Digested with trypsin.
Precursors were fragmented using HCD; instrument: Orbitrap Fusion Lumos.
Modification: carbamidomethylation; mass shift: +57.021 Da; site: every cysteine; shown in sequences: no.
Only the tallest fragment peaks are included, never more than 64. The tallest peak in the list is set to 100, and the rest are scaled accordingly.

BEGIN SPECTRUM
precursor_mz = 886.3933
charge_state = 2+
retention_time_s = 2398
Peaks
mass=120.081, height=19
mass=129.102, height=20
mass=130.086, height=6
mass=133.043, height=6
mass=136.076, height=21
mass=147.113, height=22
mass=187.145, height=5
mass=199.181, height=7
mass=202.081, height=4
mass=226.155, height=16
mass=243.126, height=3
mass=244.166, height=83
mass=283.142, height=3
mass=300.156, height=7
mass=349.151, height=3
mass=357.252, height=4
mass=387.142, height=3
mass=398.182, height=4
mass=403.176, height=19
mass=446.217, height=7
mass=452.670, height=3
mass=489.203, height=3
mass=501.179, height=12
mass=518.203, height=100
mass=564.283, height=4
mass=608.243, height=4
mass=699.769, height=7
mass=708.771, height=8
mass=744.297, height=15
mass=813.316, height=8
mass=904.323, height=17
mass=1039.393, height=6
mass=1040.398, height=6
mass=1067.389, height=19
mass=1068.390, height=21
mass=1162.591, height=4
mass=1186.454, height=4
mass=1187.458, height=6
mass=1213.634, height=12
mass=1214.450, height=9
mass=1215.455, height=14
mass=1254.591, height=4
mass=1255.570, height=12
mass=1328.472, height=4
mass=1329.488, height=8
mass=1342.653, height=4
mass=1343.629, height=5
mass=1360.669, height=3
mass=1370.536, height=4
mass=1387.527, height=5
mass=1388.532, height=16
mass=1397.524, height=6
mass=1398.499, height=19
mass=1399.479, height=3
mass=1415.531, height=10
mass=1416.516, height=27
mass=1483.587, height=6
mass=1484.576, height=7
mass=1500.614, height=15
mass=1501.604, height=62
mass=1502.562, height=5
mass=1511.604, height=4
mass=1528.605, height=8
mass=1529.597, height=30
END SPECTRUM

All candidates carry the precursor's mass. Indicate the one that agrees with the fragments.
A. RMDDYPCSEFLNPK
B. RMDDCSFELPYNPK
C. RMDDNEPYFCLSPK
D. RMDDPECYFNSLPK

Option D. The matched b and y ions number 6 for A, 6 for B, 6 for C and 13 for D.

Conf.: 99%
Fragment assignments: 120.081 [Imm-F], 129.102 [y1-H2O], 130.086 [y1-NH3], 133.043 [Imm-C(cam)], 136.076 [Imm-Y], 147.113 [y1], 202.081 [internal-NS], 226.155 [y2-H2O], 244.166 [y2], 349.151 [internal-FNS], 357.252 [y3], 403.176 [b3], 452.670 [b7++], 501.179 [b4-NH3], 518.203 [b4], 744.297 [b6], 904.323 [b7], 1039.393 [a8], 1040.398 [a8 13C], 1067.389 [b8], 1068.390 [b8 13C], 1214.450 [b9], 1254.591 [y10], 1397.524 [b11-H2O], 1398.499 [b11-NH3], 1415.531 [b11], 1500.614 [a12], 1511.604 [b12-NH3], 1528.605 [b12]